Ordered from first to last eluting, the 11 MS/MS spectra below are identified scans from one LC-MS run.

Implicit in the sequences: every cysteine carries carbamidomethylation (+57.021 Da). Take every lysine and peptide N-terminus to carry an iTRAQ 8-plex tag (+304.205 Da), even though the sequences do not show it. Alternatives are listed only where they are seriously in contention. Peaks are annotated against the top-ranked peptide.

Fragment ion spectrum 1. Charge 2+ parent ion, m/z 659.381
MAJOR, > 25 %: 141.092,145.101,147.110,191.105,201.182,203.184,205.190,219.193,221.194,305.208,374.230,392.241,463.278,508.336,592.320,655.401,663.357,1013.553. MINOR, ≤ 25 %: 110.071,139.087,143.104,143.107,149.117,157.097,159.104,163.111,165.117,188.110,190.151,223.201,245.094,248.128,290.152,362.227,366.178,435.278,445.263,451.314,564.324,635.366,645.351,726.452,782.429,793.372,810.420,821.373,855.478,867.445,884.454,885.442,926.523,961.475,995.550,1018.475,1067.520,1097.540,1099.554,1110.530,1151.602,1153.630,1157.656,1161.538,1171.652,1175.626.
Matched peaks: y1 = 451.314; y2 = 508.336; y3 = 655.401; y5 = 855.478; y6 = 926.523; b1 = 392.241; b2 = 463.278; b3 = 592.320; b4 = 663.357; b5 = 810.420; b6 = 867.445; b2-H2O = 445.263; b4-H2O = 645.351; a2 = 435.278; a3 = 564.324; a4 = 635.366; a5 = 782.429; whole tag = 305.208
Possible peptides:
1) SAEAFGK | 99%
PTMs: only the fixed ones
Cleavages seen: 6 of 6
Precursor neutral mass: 1316.747 Da
Order taken from the database: none

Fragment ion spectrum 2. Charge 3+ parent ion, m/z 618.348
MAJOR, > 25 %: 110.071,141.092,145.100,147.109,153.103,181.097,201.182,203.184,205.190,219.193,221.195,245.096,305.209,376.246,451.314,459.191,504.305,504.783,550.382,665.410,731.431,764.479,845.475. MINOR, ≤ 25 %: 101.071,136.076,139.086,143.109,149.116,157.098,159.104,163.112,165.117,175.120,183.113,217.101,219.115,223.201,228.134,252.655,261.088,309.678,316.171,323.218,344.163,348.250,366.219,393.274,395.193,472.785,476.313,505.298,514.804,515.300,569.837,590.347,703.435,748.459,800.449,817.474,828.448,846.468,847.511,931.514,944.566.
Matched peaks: y1 = 451.314; y2 = 550.382; y3 = 665.410; y4 = 764.479; y6++ = 504.783; b1 = 376.246; b2 = 504.305; b4 = 731.431; b5 = 845.475; y5-CH4SO = 847.511; y6-CH4SO = 944.566; y6-CH4SO++ = 472.785; b5-NH3 = 828.448; a1 = 348.250; a2 = 476.313; a3 = 590.347; a4 = 703.435; a5 = 817.474; int. PM[Oxidation]V = 344.163; immonium Q = 101.071; whole tag = 305.209
Possible peptides:
1) AQNLNPM[Oxidation]VDVK | 99%
PTMs: oxidation on M7
Cleavages seen: 8 of 10
Precursor neutral mass: 1852.022 Da
Order taken from the database: N3-L4, P6-M7

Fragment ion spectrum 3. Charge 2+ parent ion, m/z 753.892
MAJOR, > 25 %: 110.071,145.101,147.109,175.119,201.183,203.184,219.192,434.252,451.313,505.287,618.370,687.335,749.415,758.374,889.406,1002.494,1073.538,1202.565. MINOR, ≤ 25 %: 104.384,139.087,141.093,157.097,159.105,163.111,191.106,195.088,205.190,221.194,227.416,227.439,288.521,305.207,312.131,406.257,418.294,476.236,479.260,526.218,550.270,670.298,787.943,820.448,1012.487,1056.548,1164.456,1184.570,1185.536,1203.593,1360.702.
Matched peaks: y1 = 175.119; y5 = 550.270; y6 = 687.335; y7 = 758.374; y8 = 889.406; y9 = 1002.494; y10 = 1073.538; b1 = 434.252; b2 = 505.287; b3 = 618.370; b4 = 749.415; b5 = 820.448; b6++ = 479.260; y6-NH3 = 670.298; a1 = 406.257; int. HG = 195.088; immonium H = 110.071
Possible peptides:
1) EALMAHGFGNR | 99%
PTMs: only the fixed ones
Cleavages seen: 7 of 10
Precursor neutral mass: 1505.769 Da
Order taken from the database: G7-N10

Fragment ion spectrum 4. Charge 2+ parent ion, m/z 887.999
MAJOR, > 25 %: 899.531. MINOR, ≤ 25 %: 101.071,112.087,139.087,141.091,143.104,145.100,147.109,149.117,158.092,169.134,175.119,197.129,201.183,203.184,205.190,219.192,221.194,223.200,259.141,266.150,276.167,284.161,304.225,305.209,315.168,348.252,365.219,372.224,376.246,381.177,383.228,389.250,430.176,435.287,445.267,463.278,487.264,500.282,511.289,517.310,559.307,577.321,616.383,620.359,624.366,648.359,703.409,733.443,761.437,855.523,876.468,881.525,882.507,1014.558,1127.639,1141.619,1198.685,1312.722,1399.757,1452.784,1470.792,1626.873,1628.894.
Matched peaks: y1 = 175.119; y2 = 276.167; y3 = 389.250; y4 = 517.310; y5 = 616.383; y6 = 703.409; y8 = 899.531; y9 = 1014.558; y10 = 1127.639; y11 = 1198.685; y12 = 1312.722; y13 = 1399.757; b1 = 376.246; b2 = 463.278; b3 = 577.321; b4 = 648.359; b5 = 761.437; b6 = 876.468; y1-NH3 = 158.092; y2-NH3 = 259.141; y3-NH3 = 372.224; y4-NH3 = 500.282; y8-H2O = 881.525; y8-NH3 = 882.507; b2-H2O = 445.267; b3-H2O = 559.307; b9-H2O = 1141.619; a1 = 348.252; a2 = 435.287; int. PV-CO = 169.134; int. PV = 197.129; int. PVS-H2O = 266.150; int. PVS = 284.161; int. SVQ = 315.168; int. PVSV = 383.228; int. PVSVQ = 511.289; immonium Q = 101.071; immonium R-NH3 = 112.087
Possible peptides:
1) ASNALDPVSVQLTR | 99%
PTMs: only the fixed ones
Cleavages seen: 12 of 13
Precursor neutral mass: 1773.983 Da
Order taken from the database: P7-V8

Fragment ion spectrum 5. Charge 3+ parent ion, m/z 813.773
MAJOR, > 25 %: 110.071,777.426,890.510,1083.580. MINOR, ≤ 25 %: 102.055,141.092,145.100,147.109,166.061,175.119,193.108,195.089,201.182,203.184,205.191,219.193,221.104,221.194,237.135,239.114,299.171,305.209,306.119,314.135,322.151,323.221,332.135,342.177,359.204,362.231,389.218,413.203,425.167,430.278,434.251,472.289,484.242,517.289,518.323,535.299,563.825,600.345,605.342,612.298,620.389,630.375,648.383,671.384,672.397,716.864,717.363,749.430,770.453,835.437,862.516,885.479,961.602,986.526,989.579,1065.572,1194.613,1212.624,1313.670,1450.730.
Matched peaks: y1 = 175.119; y3 = 359.204; y4 = 472.289; y5 = 600.345; y6 = 671.384; y7 = 770.453; y8 = 885.479; y9 = 986.526; y10 = 1083.580; y11 = 1212.624; y12 = 1313.670; y13 = 1450.730; b1 = 434.251; b2 = 535.299; b3 = 648.383; b4 = 777.426; b5 = 890.510; b6 = 989.579; b7++ = 563.825; b12++ = 835.437; y3-NH3 = 342.177; y10-H2O = 1065.572; y11-H2O = 1194.613; y13-H2O++ = 716.864; y13-NH3++ = 717.363; b2-H2O = 517.289; b3-H2O = 630.375; b8-H2O++ = 605.342; a3 = 620.389; a4 = 749.430; a5 = 862.516; int. HT-H2O = 221.104; int. VH = 237.135; int. HT = 239.114; int. VAQ = 299.171; int. PTD = 314.135; int. PTDV = 413.203; int. PTDVA = 484.242; int. PTDVAQ = 612.298; immonium E = 102.055; immonium H = 110.071
Possible peptides:
1) ETIELVHTEPTDVAQLPSR | 99%
PTMs: only the fixed ones
Cleavages seen: 17 of 18
Precursor neutral mass: 2438.297 Da
Order taken from the database: P17-S18

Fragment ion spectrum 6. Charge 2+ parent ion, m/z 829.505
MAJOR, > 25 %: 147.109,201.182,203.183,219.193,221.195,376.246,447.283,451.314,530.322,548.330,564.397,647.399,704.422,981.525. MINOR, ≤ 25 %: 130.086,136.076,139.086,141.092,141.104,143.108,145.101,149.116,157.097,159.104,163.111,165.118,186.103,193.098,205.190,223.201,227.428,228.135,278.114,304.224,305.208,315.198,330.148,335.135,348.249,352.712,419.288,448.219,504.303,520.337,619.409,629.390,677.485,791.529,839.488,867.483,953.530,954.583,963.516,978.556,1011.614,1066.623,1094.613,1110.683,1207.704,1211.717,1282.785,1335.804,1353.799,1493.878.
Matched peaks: y1 = 451.314; y2 = 564.397; y3 = 677.485; y4 = 791.529; y5 = 954.583; y6 = 1011.614; y7 = 1110.683; y8 = 1211.717; y9 = 1282.785; b1 = 376.246; b2 = 447.283; b3 = 548.330; b4 = 647.399; b5 = 704.422; b6 = 867.483; b7 = 981.525; b8 = 1094.613; b9 = 1207.704; b3-H2O = 530.322; b4-H2O = 629.390; b7-H2O = 963.516; a1 = 348.249; a2 = 419.288; a3 = 520.337; a4 = 619.409; a6 = 839.488; a7 = 953.530; int. VG = 157.097; int. NI = 228.135; int. YN = 278.114; int. GYN = 335.135; int. GYNI = 448.219; immonium Y = 136.076; whole tag = 305.208
Possible peptides:
1) AATVGYNILK | 99%
PTMs: only the fixed ones
Cleavages seen: 9 of 9
Protein: Isoaspartyl peptidase/L-asparaginase (ASRGL1, A0A452FZP6)
Taxon: Capra hircus
Precursor neutral mass: 1656.995 Da
Order taken from the database: none

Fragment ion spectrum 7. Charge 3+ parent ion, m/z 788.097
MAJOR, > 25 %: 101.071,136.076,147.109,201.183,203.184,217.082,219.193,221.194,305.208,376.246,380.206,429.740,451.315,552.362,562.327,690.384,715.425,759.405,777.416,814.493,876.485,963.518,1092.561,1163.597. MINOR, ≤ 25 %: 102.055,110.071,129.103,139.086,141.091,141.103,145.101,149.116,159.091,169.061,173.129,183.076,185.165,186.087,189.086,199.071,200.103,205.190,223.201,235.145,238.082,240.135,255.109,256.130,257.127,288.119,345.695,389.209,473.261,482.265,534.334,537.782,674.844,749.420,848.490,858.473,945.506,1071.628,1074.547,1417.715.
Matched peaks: y1 = 451.315; y2 = 552.362; y3 = 715.425; y4 = 814.493; y7 = 1071.628; b1 = 376.246; b2 = 562.327; b3 = 690.384; b4 = 777.416; b5 = 876.485; b6 = 963.518; b7 = 1092.561; b8 = 1163.597; b4-H2O = 759.405; b5-H2O = 858.473; b6-H2O = 945.506; b7-H2O = 1074.547; a2 = 534.334; a4 = 749.420; a5 = 848.490; int. QG = 186.087; int. SE-CO = 189.086; int. SE-H2O = 199.071; int. AQ = 200.103; int. SE = 217.082; int. SEA = 288.119; immonium Q = 101.071; immonium E = 102.055; immonium Y = 136.076; immonium W = 159.091
Possible peptides:
1) AWQSVSEAQGSLVYTK | 99%
PTMs: only the fixed ones
Cleavages seen: 13 of 15
Protein: Uncharacterized protein (LOC102175560, A0A452ETX9)
Taxon: Capra hircus
Precursor neutral mass: 2361.269 Da
Order taken from the database: G10-L12

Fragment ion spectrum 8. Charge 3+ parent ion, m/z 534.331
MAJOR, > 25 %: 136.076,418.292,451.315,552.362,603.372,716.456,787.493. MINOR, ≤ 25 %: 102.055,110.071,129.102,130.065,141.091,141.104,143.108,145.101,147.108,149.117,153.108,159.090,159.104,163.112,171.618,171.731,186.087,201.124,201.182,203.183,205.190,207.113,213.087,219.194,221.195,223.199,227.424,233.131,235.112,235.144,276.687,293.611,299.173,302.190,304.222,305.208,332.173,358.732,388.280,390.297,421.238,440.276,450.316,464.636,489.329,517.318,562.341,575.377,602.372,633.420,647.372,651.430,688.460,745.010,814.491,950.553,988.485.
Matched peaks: y1 = 451.315; y2 = 552.362; y2++ = 276.687; y3 = 651.430; y4 = 814.491; b1 = 418.292; b2 = 489.329; b3 = 603.372; b4 = 716.456; b5 = 787.493; b6 = 950.553; y3-H2O = 633.420; a1 = 390.297; a3 = 575.377; a4 = 688.460; int. AN = 186.087; int. VT = 201.124; immonium Y = 136.076; whole tag = 305.208
Possible peptides:
1) IANLAYVTK | 99%
PTMs: only the fixed ones
Cleavages seen: 8 of 8
Precursor neutral mass: 1599.971 Da
Order taken from the database: none

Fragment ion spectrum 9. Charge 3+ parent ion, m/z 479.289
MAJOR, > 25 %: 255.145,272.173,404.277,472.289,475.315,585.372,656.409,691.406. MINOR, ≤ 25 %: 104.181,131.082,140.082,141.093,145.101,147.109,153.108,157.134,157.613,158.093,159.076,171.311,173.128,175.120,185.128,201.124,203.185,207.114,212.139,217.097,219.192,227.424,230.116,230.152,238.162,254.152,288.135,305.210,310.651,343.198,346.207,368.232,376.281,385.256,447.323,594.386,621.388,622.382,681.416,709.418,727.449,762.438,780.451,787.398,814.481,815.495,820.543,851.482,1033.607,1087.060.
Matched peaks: y1 = 175.120; y2 = 272.173; y3 = 385.256; y4 = 472.289; y5 = 585.372; y6 = 656.409; y7 = 727.449; y8 = 814.481; b1 = 404.277; b2 = 475.315; b3 = 622.382; b4 = 709.418; b5 = 780.451; b6 = 851.482; y1-NH3 = 158.093; y2-NH3 = 255.145; y3-NH3 = 368.232; b4-H2O = 691.406; b5-H2O = 762.438; b8-H2O = 1033.607; a1 = 376.281; a2 = 447.323; a3 = 594.386; int. SA-CO = 131.082; int. AL-CO = 157.134; int. SA = 159.076; int. LS-CO = 173.128; int. AL = 185.128; int. LS = 201.124; int. SAAL = 343.198; whole tag = 305.210
Possible peptides:
1) VAFSAALSLPR | 99%
PTMs: only the fixed ones
Cleavages seen: 10 of 10
Precursor neutral mass: 1434.845 Da
Order taken from the database: none

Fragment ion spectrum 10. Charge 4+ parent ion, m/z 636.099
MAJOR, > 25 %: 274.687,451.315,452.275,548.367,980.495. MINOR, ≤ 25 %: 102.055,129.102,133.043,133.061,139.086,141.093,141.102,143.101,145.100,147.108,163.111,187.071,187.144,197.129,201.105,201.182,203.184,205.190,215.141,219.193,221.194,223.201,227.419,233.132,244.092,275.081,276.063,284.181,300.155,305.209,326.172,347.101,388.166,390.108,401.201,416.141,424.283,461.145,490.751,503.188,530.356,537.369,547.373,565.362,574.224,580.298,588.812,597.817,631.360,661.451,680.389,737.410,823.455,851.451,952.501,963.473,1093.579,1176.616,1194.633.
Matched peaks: y1 = 451.315; y2 = 548.367; y2++ = 274.687; y3 = 661.451; b1 = 452.275; b2 = 565.362; b3 = 680.389; b4 = 737.410; b5 = 851.451; b6 = 980.495; b7 = 1093.579; b8 = 1194.633; y2-H2O = 530.356; b6-NH3 = 963.473; b8-H2O = 1176.616; a1 = 424.283; a2 = 537.369; a5 = 823.455; a6 = 952.501; int. AD = 187.071; int. NE = 244.092; int. CN = 275.081; int. DC = 276.063; int. LAD = 300.155; int. ADC = 347.101; int. CNL = 388.166; int. DCN = 390.108; int. TLAD = 401.201; int. DGNE = 416.141; int. ADCN = 461.145; int. DCNL = 503.188; immonium E = 102.055; immonium C(cam) = 133.043; whole tag = 305.209
Possible peptides:
1) FLDGNELTLADCNLLPK | 99%
PTMs: only the fixed ones
Cleavages seen: 11 of 16
Precursor neutral mass: 2540.367 Da
Order taken from the database: L9-L14

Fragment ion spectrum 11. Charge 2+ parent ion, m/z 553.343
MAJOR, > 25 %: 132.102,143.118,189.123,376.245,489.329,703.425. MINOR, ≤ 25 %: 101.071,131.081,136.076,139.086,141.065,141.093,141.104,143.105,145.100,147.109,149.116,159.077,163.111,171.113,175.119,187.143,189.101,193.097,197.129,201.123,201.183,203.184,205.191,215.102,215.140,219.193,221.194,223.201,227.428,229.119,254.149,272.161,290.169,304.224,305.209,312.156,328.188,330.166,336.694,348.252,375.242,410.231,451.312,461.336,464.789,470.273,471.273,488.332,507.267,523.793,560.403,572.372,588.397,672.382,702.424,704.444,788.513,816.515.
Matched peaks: y1 = 132.102; y2 = 189.123; y3 = 290.169; b1 = 376.245; b2 = 489.329; b3 = 588.397; b4 = 703.425; b5 = 816.515; y2-H2O = 171.113; y3-H2O = 272.161; a1 = 348.252; a2 = 461.336; a3 = 560.403; a5 = 788.513; int. TG-CO = 131.081; int. TG-H2O = 141.065; int. TG = 159.077; int. LT-CO = 187.143; int. LT-H2O = 197.129; int. DL-CO = 201.123; int. VD = 215.102; int. LT = 215.140; int. DL = 229.119; int. DLT-H2O = 312.156; int. IVD = 328.188; int. DLT = 330.166; whole tag = 305.209
Possible peptides:
1) AIVDLTGL | 99%
PTMs: only the fixed ones
Cleavages seen: 7 of 7
Protein: TNF receptor-associated factor (TRAF2, A0A452DSK7)
Taxon: Capra hircus
Precursor neutral mass: 1104.671 Da
Order taken from the database: none

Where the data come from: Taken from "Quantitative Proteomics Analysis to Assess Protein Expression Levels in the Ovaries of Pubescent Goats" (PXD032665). Sample source (organism): Capra hircus. Ovarian proteins extracted, trypsin digested, iTRAQ labelled and pooled; Easy-nLC 1200 C18 nano-LC (60 min gradient) coupled to Orbitrap Exploris 480, nano-ESI positive, data-dependent acquisition with HCD. Conditions of this sample: strain: Anhui white goat; material: ovary; itraq mix: prepubertal and pubertal ovaries. Proteolysis: trypsin.